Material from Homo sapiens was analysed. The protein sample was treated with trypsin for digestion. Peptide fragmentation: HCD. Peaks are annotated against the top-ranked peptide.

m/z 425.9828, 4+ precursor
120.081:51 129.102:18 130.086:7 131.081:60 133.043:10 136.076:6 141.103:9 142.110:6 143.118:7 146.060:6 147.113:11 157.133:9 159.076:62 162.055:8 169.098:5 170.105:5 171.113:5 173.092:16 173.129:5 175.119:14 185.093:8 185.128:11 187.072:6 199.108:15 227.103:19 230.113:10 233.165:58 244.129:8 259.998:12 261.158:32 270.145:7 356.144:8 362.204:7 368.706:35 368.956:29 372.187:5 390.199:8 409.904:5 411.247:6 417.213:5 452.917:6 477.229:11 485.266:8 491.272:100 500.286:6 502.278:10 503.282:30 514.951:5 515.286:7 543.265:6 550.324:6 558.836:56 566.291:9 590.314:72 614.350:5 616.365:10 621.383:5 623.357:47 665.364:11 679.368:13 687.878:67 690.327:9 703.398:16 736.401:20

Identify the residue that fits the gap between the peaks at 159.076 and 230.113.
The spacing of 71.037 matches alanine (A), whose residue mass is 71.037.

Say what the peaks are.
491.272 -> y12+++; 687.878 -> y11++; 159.076 -> b2; 131.081 -> a2; 558.836 -> y9++; 623.357 -> y10++; 368.706 -> y12++++; 368.956 -> y12++++ iso1; 736.401 -> y12++; 227.103 -> int PE; 199.108 -> int PE-CO; 175.119 -> y1; 679.368 -> y11-NH3++; 230.113 -> b3; 141.103 -> int AP-CO; 356.144 -> int PEE; 515.286 -> y13+++ iso1; 411.247 -> y3; 550.324 -> y9-NH3++; 514.951 -> y13+++; 614.350 -> y10-H2O++; 621.383 -> y5; 169.098 -> int AP

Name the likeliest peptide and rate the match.
SAAPEEPERLPLHVR [99%]